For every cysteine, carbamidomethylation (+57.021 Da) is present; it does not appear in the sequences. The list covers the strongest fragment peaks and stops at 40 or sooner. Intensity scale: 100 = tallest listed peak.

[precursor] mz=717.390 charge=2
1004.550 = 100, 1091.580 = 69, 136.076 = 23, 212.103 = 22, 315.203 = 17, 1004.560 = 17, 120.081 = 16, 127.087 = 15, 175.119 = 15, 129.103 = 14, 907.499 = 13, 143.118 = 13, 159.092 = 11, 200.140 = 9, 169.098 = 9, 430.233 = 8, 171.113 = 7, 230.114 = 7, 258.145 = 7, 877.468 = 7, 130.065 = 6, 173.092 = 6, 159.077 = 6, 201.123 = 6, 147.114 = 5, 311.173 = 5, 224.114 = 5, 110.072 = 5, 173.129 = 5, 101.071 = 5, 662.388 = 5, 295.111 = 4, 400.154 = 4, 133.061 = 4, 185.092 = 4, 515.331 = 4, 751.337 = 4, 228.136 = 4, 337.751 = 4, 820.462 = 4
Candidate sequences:
1) ATGISPSSAFNILR (99%)
Modified residues: none
Molecular formula: C63H104N18O20
Cleavages seen: 9 of 13
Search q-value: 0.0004
Stretches of unproven order: A1-T2, S8-A9, N11-L13
Assigned peaks:
F immonium	120.081
internal GI-CO	143.118
internal TG	159.077
internal GI	171.113
b2	173.092
internal IS-CO	173.129
y1	175.119
internal SP	185.092
internal NI-CO	200.140
internal IS	201.123
b3-H2O	212.103
internal NI	228.136
b3	230.114
internal GIS	258.145
b5	430.233
y4	515.331
y5	662.388
y7	820.462
y8	907.499
y9	1004.550
y10	1091.580

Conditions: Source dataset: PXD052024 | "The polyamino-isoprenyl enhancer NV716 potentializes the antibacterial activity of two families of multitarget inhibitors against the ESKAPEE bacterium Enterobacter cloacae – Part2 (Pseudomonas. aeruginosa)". Taxonomy: Pseudomonas aeruginosa BWHPSA046. Recorded for this sample: strain: PAO1; material: total cell lysate; extract: streptavidin enrichment of desthiobiotin-clicked proteins. Proteins were digested with trypsin. Measurements were performed with Q Exactive Plus as the instrument. Multiply charged fragments may be listed at their singly charged m/z, since the data were charge-deconvoluted.